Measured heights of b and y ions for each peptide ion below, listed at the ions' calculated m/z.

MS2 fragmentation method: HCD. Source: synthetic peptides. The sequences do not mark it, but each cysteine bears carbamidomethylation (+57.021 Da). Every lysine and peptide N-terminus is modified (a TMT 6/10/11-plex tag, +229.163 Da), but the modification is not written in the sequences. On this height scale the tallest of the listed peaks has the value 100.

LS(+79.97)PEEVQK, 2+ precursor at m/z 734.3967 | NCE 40
Peak: 343.254 / 100.0 <b1>
Peak: 376.276 / 95.0 <y1>
Peak: 479.774 / 1.0 <y6^2+>
Peak: 504.334 / 75.0 <y2>
Peak: 510.253 / 9.0 <b2>
Peak: 603.403 / 47.0 <y3>
Peak: 732.445 / 24.0 <y4>
Peak: 736.348 / 4.0 <b4>
Peak: 861.488 / 7.0 <y5>
Peak: 865.391 / 3.0 <b5>
Peak: 958.541 / 69.0 <y6>
Peak: 964.459 / 2.0 <b6>

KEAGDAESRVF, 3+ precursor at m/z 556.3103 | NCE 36
Peak: 166.086 / 18.0 <y1>
Peak: 265.155 / 6.0 <y2>
Peak: 294.218 / 7.0 <b1^2+>
Peak: 358.739 / 27.0 <b2^2+>
Peak: 394.258 / 11.0 <b3^2+>
Peak: 421.256 / 3.0 <y3>
Peak: 422.768 / 6.0 <b4^2+>
Peak: 480.282 / 100.0 <b5^2+>
Peak: 508.288 / 59.0 <y4>
Peak: 515.800 / 35.0 <b6^2+>
Peak: 580.322 / 89.0 <b7^2+>
Peak: 623.838 / 22.0 <b8^2+>
Peak: 637.330 / 6.0 <y5>
Peak: 708.367 / 56.0 <y6>
Peak: 823.394 / 6.0 <y7>
Peak: 880.416 / 16.0 <y8>
Peak: 951.453 / 20.0 <y9>
Peak: 1080.496 / 13.0 <y10>

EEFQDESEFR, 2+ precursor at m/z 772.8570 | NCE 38
Peak: 175.119 / 56.0 <y1>
Peak: 322.187 / 100.0 <y2>
Peak: 359.213 / 38.0 <b1>
Peak: 451.230 / 4.0 <y3>
Peak: 488.255 / 49.0 <b2>
Peak: 538.262 / 30.0 <y4>
Peak: 635.324 / 28.0 <b3>
Peak: 667.305 / 62.0 <y5>
Peak: 763.382 / 22.0 <b4>
Peak: 782.332 / 8.0 <y6>
Peak: 878.409 / 52.0 <b5>
Peak: 910.390 / 6.0 <y7>
Peak: 1007.452 / 14.0 <b6>
Peak: 1057.458 / 12.0 <y8>
Peak: 1094.484 / 9.0 <b7>
Peak: 1186.501 / 10.0 <y9>
Peak: 1223.526 / 9.0 <b8>
Peak: 1370.595 / 6.0 <b9>

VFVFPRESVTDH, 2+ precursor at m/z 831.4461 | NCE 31
Peak: 156.077 / 11.0 <y1>
Peak: 271.104 / 4.0 <y2>
Peak: 329.239 / 15.0 <b1>
Peak: 372.151 / 3.0 <y3>
Peak: 476.307 / 8.0 <b2>
Peak: 488.303 / 1.0 <b6^2+>
Peak: 552.824 / 1.0 <b7^2+>
Peak: 558.252 / 1.0 <y5>
Peak: 575.375 / 6.0 <b3>
Peak: 645.874 / 2.0 <b9^2+>
Peak: 696.398 / 3.0 <b10^2+>
Peak: 722.444 / 8.0 <b4>
Peak: 753.911 / 100.0 <b11^2+>
Peak: 940.448 / 3.0 <y8>
Peak: 1186.585 / 2.0 <y10>
Peak: 1333.654 / 7.0 <y11>
Peak: 1506.815 / 5.0 <b11>

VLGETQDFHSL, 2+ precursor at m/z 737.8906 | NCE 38
Peak: 110.071 / 100.0 <immonium H>
Peak: 219.134 / 3.0 <y2>
Peak: 329.239 / 25.0 <b1>
Peak: 356.193 / 16.0 <y3>
Peak: 442.323 / 16.0 <b2>
Peak: 499.344 / 8.0 <b3>
Peak: 503.261 / 3.0 <y4>
Peak: 628.387 / 25.0 <b4>
Peak: 628.827 / 4.0 <b9^2+>
Peak: 672.343 / 3.0 <b10^2+>
Peak: 729.434 / 11.0 <b5>
Peak: 857.493 / 5.0 <b6>
Peak: 972.520 / 52.0 <b7>
Peak: 1119.588 / 15.0 <b8>

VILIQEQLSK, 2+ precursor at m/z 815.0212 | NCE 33
Peak: 329.239 / 83.0 <b1>
Peak: 376.276 / 28.0 <y1>
Peak: 442.323 / 81.0 <b2>
Peak: 463.308 / 43.0 <y2>
Peak: 555.407 / 100.0 <b3>
Peak: 576.392 / 24.0 <y3>
Peak: 668.491 / 53.0 <b4>
Peak: 704.450 / 35.0 <y4>
Peak: 796.549 / 26.0 <b5>
Peak: 833.493 / 36.0 <y5>
Peak: 925.592 / 25.0 <b6>
Peak: 961.552 / 63.0 <y6>
Peak: 1053.651 / 23.0 <b7>
Peak: 1074.636 / 49.0 <y7>
Peak: 1166.735 / 13.0 <b8>
Peak: 1187.720 / 45.0 <y8>
Peak: 1253.767 / 8.0 <b9>
Peak: 1300.804 / 44.0 <y9>

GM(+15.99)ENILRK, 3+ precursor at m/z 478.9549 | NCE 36
Peak: 266.692 / 6.4 <y2^2+>
Peak: 287.192 / 12.8 <b1>
Peak: 323.234 / 10.6 <y3^2+>
Peak: 376.276 / 100.0 <y1>
Peak: 379.776 / 10.6 <y4^2+>
Peak: 434.227 / 8.5 <b2>
Peak: 436.798 / 97.9 <y5^2+>
Peak: 501.319 / 63.8 <y6^2+>
Peak: 532.377 / 4.3 <y2>
Peak: 563.270 / 14.9 <b3>
Peak: 645.461 / 4.3 <y3>
Peak: 677.313 / 34.0 <b4>
Peak: 790.397 / 12.8 <b5>
Peak: 903.481 / 2.1 <b6>

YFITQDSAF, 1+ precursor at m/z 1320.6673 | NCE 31
Peak: 393.234 / 52.0 <b1>
Peak: 540.302 / 100.0 <b2>
Peak: 653.386 / 68.0 <b3>
Peak: 668.289 / 1.0 <y6>
Peak: 754.434 / 35.0 <b4>
Peak: 882.492 / 17.0 <b5>
Peak: 997.519 / 64.0 <b6>
Peak: 1084.551 / 24.0 <b7>
Peak: 1155.588 / 13.0 <b8>

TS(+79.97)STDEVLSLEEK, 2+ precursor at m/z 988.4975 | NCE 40
Peak: 331.218 / 24.0 <b1>
Peak: 376.276 / 100.0 <y1>
Peak: 498.216 / 2.0 <b2>
Peak: 505.318 / 31.0 <y2>
Peak: 634.361 / 23.0 <y3>
Peak: 747.445 / 13.0 <y4>
Peak: 801.323 / 5.0 <b5>
Peak: 834.477 / 20.0 <y5>
Peak: 947.561 / 17.0 <y6>
Peak: 1029.434 / 4.0 <b7>
Peak: 1046.630 / 6.0 <y7>
Peak: 1175.672 / 6.0 <y8>
Peak: 1290.699 / 4.0 <y9>
Peak: 1391.747 / 3.0 <y10>

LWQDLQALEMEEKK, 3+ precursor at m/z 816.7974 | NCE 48
Peak: 343.254 / 100.0 <b1>
Peak: 367.270 / 4.0 <y2^2+>
Peak: 376.276 / 36.0 <y1>
Peak: 431.792 / 3.0 <y3^2+>
Peak: 529.334 / 26.0 <b2>
Peak: 561.833 / 3.0 <y5^2+>
Peak: 626.355 / 2.0 <y6^2+>
Peak: 657.392 / 13.0 <b3>
Peak: 733.534 / 7.0 <y2>
Peak: 772.419 / 69.0 <b4>
Peak: 862.576 / 4.0 <y3>
Peak: 885.503 / 13.0 <b5>
Peak: 991.619 / 2.0 <y4>
Peak: 1013.562 / 9.0 <b6>
Peak: 1084.599 / 6.0 <b7>
Peak: 1122.659 / 3.0 <y5>
Peak: 1197.683 / 1.0 <b8>
Peak: 1251.702 / 1.0 <y6>
Peak: 1435.823 / 1.0 <y8>